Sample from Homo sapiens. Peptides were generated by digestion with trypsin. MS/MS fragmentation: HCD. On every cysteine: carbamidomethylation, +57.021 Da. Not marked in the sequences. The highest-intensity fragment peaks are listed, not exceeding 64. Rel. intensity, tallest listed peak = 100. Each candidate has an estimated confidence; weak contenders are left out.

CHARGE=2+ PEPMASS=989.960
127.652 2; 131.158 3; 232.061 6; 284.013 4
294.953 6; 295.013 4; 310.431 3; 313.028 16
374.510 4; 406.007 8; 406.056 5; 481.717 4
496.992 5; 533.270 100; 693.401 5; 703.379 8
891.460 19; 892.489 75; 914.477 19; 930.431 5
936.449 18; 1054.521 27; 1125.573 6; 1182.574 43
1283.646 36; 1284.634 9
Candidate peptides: {"SSSM(+15.99)SSLTGAYTSGIPSSSR": "very likely, 90%"}
Modified residues: oxidation on M4
Share of listed intensity explained: 54%
Species: Homo sapiens
Precursor neutral mass: 1977.905 Da
Residues whose order the peaks leave open: S1-L7, T12-S13, G14-I15, P16-R20
Fragment matches:
127.652 2 ?; 131.158 3 ?; 232.061 6 ?; 284.013 4 ?
294.953 6 ?; 295.013 4 ?; 310.431 3 ?; 313.028 16 ?
374.510 4 ?; 406.007 8 ?; 406.056 5 ?; 481.717 4 ?
496.992 5 ?; 533.270 100 y5; 693.401 5 ?; 703.379 8 y7
891.460 19 y9; 892.489 75 ?; 914.477 19 ?; 930.431 5 ?
936.449 18 ?; 1054.521 27 y10; 1125.573 6 y11; 1182.574 43 y12
1283.646 36 y13; 1284.634 9 ?